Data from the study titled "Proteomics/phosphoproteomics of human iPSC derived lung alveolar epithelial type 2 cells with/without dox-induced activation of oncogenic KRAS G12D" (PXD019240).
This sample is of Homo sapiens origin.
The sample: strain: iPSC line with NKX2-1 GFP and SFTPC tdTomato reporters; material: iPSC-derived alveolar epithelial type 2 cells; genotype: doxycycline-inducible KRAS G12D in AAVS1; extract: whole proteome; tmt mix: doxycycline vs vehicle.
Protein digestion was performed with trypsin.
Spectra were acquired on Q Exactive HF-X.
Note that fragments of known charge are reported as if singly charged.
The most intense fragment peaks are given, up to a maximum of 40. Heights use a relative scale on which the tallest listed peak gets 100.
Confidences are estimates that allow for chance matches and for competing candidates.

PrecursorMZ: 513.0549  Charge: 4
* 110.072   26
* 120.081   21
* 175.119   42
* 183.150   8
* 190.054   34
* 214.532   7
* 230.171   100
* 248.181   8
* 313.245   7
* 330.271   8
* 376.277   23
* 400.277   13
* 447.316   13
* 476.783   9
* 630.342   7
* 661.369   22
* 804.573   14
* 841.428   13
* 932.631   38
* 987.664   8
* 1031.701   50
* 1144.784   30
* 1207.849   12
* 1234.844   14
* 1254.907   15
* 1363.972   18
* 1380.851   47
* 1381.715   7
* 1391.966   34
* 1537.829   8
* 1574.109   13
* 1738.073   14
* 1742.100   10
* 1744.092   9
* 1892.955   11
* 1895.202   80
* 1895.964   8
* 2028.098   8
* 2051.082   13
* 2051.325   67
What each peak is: 376.277 (y1), 447.316 (y2), 804.573 (y3), 932.631 (y4), 1031.701 (y5), 1144.784 (y6), 190.054 (b1), 841.428 (b5-CH4SO), 230.171 (cleaved tag)
Leading candidate: (+42.01)-M(+15.99)DK(+229.16)NELVQK(+229.16)AK(+229.16) (99%)
Modifications: acetylation on the N-terminus, oxidation on M1, a TMT 6/10/11-plex tag on K3, a TMT 6/10/11-plex tag on K9 and a TMT 6/10/11-plex tag on K11
Elemental formula: C81[13C]12H160N19[15N]3O26S
Precursor error: -0.2 ppm
Share of listed intensity explained: 35%